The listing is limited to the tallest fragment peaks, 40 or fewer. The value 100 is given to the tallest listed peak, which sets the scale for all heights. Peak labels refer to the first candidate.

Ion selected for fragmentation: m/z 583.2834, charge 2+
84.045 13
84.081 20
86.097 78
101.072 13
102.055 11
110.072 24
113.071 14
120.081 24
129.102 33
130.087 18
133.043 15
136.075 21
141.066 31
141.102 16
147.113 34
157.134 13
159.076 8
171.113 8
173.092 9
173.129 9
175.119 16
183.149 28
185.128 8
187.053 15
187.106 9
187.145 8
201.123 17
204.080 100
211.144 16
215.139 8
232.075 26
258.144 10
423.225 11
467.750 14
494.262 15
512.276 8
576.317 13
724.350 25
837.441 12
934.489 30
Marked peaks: 147.113 (y1), 423.225 (y3), 494.262 (y4), 724.350 (y6), 837.441 (y7), 934.489 (y8), 467.750 (y8++), 232.075 (b2), 129.102 (y1-H2O), 130.087 (y1-NH3), 258.144 (y2-H2O), 133.043 (a1), 204.080 (a2), 183.149 (internal-PL-CO), 187.145 (internal-LT-CO), 211.144 (internal-PL), 215.139 (internal-LT), 84.045 (E-H2O immonium), 84.081 (K-NH3 immonium), 86.097 (L/I immonium), 102.055 (E immonium), 120.081 (F immonium)
Putative peptide: C[+57.0215]APLTEAFEK - 99%
Modified residues: carbamidomethylation on C1
Chemical formula: C51H80N12O17S
Explained intensity: 69%
Bond coverage: 6 of 9
Source protein: MICOS complex subunit MIC19 (chch-3, Q21551)
Residues: 147-156
Stretches of unproven order: C1-A2, T5-E6, F8-E9

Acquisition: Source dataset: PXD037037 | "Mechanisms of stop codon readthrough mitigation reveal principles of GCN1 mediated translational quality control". The study's record names Caenorhabditis elegans and Homo sapiens. Digestion protease: trypsin. MS2 spectra: HCD, acquired on Q Exactive HF.